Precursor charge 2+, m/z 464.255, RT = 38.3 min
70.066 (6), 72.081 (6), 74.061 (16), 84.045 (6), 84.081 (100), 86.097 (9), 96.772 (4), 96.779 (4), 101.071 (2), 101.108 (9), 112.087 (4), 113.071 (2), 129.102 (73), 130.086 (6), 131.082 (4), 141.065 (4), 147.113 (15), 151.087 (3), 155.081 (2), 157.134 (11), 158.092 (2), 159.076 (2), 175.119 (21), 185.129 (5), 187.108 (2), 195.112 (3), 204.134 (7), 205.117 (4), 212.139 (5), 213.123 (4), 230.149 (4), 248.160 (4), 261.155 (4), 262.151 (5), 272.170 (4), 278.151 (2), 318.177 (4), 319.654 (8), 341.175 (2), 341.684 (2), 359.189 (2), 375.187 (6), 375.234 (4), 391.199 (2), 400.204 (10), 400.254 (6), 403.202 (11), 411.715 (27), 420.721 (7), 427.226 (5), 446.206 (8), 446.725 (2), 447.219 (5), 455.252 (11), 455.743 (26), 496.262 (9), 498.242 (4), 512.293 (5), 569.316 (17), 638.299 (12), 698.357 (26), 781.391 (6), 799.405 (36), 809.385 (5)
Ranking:
1) KTEGHLSR	near certain, 99%
Elemental formula: C38H66N14O13
Monoisotopic mass: 926.4934 Da
Observed mass: 926.495 Da
Termini: one end was not made by the enzyme
Residues whose order the peaks leave open: none
Marked peaks:
m/z 74.061: imm. T
m/z 84.045: imm. E-H2O
m/z 84.081: imm. K-NH3
m/z 86.097: imm. L/I
m/z 101.108: a1
m/z 112.087: imm. R-NH3
m/z 158.092: y1-NH3
m/z 175.119: y1
m/z 212.139: b2-H2O
m/z 213.123: b2-NH3
m/z 230.149: b2
m/z 262.151: y2
m/z 359.189: b3
m/z 375.234: y3
m/z 391.199: y7-H2O++
m/z 400.204: y7++
m/z 455.252: prec-H2O++
m/z 455.743: prec-NH3++
m/z 512.293: y4
m/z 569.316: y5
m/z 698.357: y6
m/z 781.391: y7-H2O
m/z 799.405: y7

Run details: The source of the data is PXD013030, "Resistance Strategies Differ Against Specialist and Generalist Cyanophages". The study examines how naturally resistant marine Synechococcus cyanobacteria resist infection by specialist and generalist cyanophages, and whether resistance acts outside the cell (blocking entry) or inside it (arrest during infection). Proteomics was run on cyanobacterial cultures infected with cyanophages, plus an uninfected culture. Sample details: organism: Synechococcus; treatment: cyanophage infection. Enzyme: trypsin. Data were collected with HCD fragmentation on Q Exactive.